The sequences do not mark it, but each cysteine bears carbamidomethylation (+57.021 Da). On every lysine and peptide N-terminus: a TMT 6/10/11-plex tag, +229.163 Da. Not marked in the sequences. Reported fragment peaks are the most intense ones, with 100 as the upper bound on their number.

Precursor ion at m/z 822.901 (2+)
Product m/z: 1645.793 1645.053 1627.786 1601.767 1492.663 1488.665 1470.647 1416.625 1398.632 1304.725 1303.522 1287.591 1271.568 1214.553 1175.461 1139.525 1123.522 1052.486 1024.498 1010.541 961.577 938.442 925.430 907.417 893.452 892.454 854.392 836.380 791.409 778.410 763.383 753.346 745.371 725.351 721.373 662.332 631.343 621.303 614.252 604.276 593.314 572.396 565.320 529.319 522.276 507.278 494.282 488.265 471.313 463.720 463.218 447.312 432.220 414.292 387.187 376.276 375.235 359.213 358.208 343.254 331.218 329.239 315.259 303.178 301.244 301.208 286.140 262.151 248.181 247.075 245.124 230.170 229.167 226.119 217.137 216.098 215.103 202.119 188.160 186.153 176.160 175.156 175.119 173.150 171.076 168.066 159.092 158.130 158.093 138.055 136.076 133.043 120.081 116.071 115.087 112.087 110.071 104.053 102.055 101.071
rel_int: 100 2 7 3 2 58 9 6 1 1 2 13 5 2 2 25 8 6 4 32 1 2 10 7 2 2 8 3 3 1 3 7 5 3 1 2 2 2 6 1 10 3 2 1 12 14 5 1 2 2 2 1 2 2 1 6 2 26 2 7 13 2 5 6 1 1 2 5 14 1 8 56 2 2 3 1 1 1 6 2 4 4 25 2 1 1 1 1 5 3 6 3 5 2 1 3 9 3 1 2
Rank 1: EYACTAVDMISR [almost certain, 99%]
Chemical formula: C66[13C]4H114N17[15N]O23S2
Bond coverage: 11 of 11
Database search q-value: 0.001
Fragment matches: 102.055 is Imm-E; 104.053 is Imm-M; 112.087 is Imm-R-NH3; 133.043 is Imm-C(cam); 136.076 is Imm-Y; 158.093 is y1-NH3; 175.119 is y1; 230.170 is intact tag; 245.124 is y2-NH3; 262.151 is y2; 286.140 is internal AVD; 331.218 is a1; 358.208 is y3-NH3; 359.213 is b1; 375.235 is y3; 387.187 is internal TAVD; 488.265 is y4-H2O; 494.282 is a2; 522.276 is b2; 565.320 is a3; 593.314 is b3; 604.276 is y5-NH3; 621.303 is y5; 725.351 is a4; 753.346 is b4; 791.409 is y7; 836.380 is b5-H2O; 854.392 is b5; 892.454 is y8; 893.452 is y8 M+1; 907.417 is b6-H2O; 925.430 is b6; 1024.498 is b7; 1052.486 is y9; 1123.522 is y10; 1139.525 is b8

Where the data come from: The sample was prepared from Homo sapiens. The sample: material: esophageal biopsy; multiplexed: Barrett's esophagus, paired adjacent normal and non-Barrett's control biopsies. The digesting enzyme was trypsin. Which instrument? Q Exactive HF-X. Processing: isotope clusters collapsed and converted to charge 1; other peaks left as measured.